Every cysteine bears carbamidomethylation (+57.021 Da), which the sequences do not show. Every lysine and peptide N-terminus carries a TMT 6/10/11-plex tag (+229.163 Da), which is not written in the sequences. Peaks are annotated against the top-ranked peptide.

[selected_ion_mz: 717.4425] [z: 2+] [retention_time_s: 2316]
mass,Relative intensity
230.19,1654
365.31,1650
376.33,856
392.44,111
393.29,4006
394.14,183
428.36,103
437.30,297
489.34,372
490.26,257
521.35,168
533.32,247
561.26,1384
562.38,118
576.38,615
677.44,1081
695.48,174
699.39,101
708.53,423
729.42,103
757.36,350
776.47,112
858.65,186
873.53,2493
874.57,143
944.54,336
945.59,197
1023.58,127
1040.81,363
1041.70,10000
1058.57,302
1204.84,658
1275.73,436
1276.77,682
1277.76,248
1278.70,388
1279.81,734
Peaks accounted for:
mz,ion
376.33,y1+
489.34,y2+
576.38,y3+
677.44,y4+
873.53,y6+
437.30,y6++
944.54,y7+
1041.70,y8+
393.29,b1+
490.26,b2+
561.26,b3+
757.36,b5+
1058.57,b8+
1023.58,y8-H2O+
365.31,a1+
533.32,a3+
708.53,precursor-H2O++
394.14,b1+ iso1
562.38,b3+ iso1
874.57,y6+ iso1
Top candidate: YPAPVTSLK
Est. probability: 0.99
Competing matches: none close
Modifications: only the fixed ones
Chemical formula: C62[13C]8H114N12[15N]2O17
Calculated mass: 1432.8695 Da
Bond coverage: 7 of 8
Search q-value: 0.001
Measured neutral mass: 1432.870 Da
Residues whose order the peaks leave open: P4-V5

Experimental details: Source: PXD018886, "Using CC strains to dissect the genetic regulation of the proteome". Sample: Mus musculus. Sample conditions: material: liver; strain: Collaborative Cross inbred strains (mixed); mixed: 10 Collaborative Cross mice of both sexes plus pooled reference channel. Protease used: trypsin. Fragmentation: CID; instrument: Orbitrap Fusion Lumos. Fragment tolerance: 0.5 m/z.